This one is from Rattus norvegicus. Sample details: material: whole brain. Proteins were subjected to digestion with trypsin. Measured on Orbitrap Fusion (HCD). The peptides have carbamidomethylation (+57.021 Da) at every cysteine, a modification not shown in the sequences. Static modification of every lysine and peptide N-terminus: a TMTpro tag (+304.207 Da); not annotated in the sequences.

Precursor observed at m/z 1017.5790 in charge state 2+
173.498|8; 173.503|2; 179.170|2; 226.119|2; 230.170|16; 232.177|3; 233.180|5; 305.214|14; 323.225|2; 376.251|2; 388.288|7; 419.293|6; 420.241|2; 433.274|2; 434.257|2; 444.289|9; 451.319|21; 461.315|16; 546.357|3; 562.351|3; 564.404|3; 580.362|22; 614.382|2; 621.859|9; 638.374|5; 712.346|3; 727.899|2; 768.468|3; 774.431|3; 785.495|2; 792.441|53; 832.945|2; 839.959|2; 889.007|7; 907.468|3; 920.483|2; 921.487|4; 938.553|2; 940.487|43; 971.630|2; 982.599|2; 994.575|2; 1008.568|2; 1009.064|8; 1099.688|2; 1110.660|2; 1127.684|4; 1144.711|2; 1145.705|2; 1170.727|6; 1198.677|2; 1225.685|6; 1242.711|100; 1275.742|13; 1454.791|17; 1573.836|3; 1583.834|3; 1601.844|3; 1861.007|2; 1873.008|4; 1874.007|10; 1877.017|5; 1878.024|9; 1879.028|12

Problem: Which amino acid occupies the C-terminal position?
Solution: The residue is lysine (K).

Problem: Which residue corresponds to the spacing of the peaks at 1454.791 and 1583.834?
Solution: Difference 129.043, in line with glutamate (E) (residue mass 129.043).

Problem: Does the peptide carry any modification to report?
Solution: None.

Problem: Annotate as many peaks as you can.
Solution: 451.319 -> y1; 580.362 -> y2; 792.441 -> y4; 907.468 -> y5; 1573.836 -> y11; 461.315 -> b1; 785.495 -> b4; 1127.684 -> b7; 1242.711 -> b8; 621.859 -> b8 2+; 1454.791 -> b10; 727.899 -> b10 2+; 1583.834 -> b11; 562.351 -> y2-H2O; 774.431 -> y4-H2O; 768.468 -> b4-NH3; 982.599 -> b6-NH3; 1110.660 -> b7-NH3; 1225.685 -> b8-NH3; 1099.688 -> a7; 1008.568 -> p-H2O 2+; 1009.064 -> p-NH3 2+; 226.119 -> int(PQ); 305.214 -> tag ion

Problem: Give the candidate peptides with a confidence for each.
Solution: RPQVTLQDPDEK (0.99)

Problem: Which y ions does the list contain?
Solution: y1, y2, y4, y5 and y11.

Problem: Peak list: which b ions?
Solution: b1, b4, b7, b8, b10 and b11.

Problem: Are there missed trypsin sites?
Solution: The peptide contains none.